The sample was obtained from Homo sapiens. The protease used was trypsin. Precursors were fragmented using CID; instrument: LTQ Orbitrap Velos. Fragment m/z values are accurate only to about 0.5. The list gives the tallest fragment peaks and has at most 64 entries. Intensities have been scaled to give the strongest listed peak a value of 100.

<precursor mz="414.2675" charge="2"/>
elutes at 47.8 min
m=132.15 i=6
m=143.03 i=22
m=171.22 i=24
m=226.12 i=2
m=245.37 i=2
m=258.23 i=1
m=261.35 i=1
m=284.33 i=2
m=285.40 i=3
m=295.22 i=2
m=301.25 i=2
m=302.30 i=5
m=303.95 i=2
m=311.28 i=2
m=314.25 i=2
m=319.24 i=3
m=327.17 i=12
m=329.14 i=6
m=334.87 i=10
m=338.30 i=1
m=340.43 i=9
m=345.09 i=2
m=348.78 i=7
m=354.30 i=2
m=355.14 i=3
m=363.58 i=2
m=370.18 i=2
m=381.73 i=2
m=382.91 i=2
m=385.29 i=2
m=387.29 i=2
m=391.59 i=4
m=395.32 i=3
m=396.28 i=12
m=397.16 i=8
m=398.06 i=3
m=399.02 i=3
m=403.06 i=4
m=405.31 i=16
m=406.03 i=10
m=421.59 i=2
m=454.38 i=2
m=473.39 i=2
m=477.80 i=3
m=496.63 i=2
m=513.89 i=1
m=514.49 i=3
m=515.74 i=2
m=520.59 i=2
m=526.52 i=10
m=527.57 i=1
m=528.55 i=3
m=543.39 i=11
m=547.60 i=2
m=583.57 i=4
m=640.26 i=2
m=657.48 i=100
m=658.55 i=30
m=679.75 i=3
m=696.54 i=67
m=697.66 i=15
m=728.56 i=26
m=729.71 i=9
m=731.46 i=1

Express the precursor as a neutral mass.
In daltons, 826.520, from (m/z − 1.00728) × 2.

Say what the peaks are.
132.15,y1
302.30,y3
543.39,y5
657.48,y6
728.56,y7
171.22,b2
583.57,b6
696.54,b7
395.32,b4-H2O
396.28,b4-NH3
526.52,b5 or y5-NH3
405.31,parent-H2O²⁺
658.55,y6+i
697.66,b7+i
729.71,y7+i

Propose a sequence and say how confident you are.
* VANKIGII, probability 99%

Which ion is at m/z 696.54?
The m/z 696.54 peak is b7, meaning the first 7 residues (VANKIGI), charge 1+.

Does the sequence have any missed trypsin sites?
1, C-terminal to K4.

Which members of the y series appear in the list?
y1, y3, y5, y6 and y7.